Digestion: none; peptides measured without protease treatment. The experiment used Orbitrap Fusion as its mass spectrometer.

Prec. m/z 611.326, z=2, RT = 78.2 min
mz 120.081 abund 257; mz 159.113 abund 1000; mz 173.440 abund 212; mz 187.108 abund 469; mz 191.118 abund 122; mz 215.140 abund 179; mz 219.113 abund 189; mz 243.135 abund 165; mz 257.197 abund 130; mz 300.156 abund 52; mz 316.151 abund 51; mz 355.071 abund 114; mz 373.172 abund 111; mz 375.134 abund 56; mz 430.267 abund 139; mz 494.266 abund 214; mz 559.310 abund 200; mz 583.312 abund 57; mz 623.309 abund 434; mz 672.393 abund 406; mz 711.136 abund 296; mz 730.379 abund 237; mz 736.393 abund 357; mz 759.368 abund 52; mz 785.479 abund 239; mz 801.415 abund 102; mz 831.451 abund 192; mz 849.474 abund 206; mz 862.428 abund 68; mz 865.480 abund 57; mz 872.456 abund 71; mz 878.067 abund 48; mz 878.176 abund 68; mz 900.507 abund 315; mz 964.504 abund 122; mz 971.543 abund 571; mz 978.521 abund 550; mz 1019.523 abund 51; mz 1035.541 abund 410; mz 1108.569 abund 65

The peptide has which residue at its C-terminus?
Residue: lysine (K).

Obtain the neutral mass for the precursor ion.
Take the m/z, subtract 1.00728, multiply what remains by 2, and you get 1220.637 Da.

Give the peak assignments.
159.11 (a2); 971.54 (y9-64); 187.11 (b2); 623.31 (y5); 1035.54 (y9); 672.39 (y6-64); 736.39 (y6); 900.51 (y8-64); 785.48 (y7-64); 494.27 (y4); 849.47 (y7); 559.31 (y5-64); 215.14 (internal IE-28); 243.14 (internal IE); 430.27 (y4-64); 964.50 (y8); 373.17 (b4); 300.16 (internal ADL)

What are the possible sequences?
1. SVADLIESM[Oxidation]LK, probability 99%

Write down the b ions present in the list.
b2 and b4.